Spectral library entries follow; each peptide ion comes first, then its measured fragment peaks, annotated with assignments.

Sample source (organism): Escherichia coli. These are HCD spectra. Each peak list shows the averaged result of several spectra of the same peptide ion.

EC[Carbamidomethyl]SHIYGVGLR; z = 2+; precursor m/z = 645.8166
102.056 10 a1
110.072 57 imm H
129.066 12
129.103 21
130.087 9
136.076 9 imm Y
147.113 17
157.134 70
175.119 52 y1
183.056 9
185.129 31
197.104 10 internal SH-CO
200.140 9
201.087 10
215.139 13
218.150 25
225.099 15 internal SH
235.083 10
252.109 23
272.161 10
284.088 10
329.182 15
345.225 11 y3
347.189 14
365.194 14
418.241 47
457.764 19 y8 2+
468.167 22
486.178 12 a4
496.162 29 b4-H2O
501.315 32 y5
514.172 21 b4
530.250 10
627.255 10 b5
636.812 34 parent-H2O 2+
664.379 100 y6
777.463 64 y7
914.522 17 y8
927.527 34
1001.554 24 y9
Assignment confidence: near certain